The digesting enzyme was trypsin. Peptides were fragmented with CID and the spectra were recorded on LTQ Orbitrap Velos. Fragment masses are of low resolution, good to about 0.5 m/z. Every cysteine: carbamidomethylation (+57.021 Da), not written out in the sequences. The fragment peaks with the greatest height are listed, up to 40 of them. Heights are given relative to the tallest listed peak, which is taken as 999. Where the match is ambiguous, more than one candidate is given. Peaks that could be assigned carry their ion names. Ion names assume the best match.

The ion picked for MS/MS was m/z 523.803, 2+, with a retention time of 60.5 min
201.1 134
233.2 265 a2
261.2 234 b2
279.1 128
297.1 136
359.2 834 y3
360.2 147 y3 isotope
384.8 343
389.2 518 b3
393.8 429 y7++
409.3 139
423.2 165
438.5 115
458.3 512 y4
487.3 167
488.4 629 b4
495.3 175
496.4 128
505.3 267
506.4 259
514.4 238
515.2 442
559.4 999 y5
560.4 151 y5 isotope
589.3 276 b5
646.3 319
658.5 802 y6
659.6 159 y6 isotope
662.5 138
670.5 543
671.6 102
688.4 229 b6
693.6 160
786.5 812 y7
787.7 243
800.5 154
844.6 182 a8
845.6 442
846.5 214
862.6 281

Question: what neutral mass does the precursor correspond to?
M = (m/z − 1.00728) × 2 = 1045.591 Da.

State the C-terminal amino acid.
That is arginine (R).

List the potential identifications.
FIQVTVPSR
Estimated confidence: 99%
Not ruled out: nothing close

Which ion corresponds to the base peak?
Identity of m/z 559.4: y5 - the last 5 residues (TVPSR), charge 1+.